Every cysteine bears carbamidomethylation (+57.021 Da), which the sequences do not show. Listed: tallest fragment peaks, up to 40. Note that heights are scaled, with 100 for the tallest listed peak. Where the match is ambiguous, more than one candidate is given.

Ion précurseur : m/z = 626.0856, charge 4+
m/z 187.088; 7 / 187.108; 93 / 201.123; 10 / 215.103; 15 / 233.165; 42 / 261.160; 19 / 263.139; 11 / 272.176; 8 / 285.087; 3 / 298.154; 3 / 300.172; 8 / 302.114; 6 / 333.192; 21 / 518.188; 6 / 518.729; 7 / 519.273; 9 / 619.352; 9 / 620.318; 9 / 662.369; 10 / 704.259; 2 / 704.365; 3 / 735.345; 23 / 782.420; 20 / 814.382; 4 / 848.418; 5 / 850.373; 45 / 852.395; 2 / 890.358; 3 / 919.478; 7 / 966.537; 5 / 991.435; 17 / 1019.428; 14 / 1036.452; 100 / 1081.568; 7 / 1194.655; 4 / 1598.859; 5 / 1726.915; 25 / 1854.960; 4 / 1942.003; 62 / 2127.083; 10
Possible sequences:
1) FIIWSQGAFEKLDAIYGTWKK (confident, 98%)
Elemental formula: C122H177N27O30 | Error: -0.9 ppm | Explained intensity: 32% | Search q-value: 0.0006 | Species: Nematostella vectensis | Neutral mass: 2500.313 Da
Matched peaks: 619.352 y5, 782.420 y6, 966.537 y8, 1081.568 y9, 1194.655 y10, 1598.859 y13, 1726.915 y15, 1854.960 y16, 1942.003 y17, 261.160 b2, 919.478 y16-NH3^2+, 233.165 a2

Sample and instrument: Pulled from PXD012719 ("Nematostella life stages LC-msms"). Species of origin: Nematostella vectensis. Digestion: trypsin. What were the spectra measured on? Q Exactive. Multiply charged fragments may be listed at their singly charged m/z, since the data were charge-deconvoluted.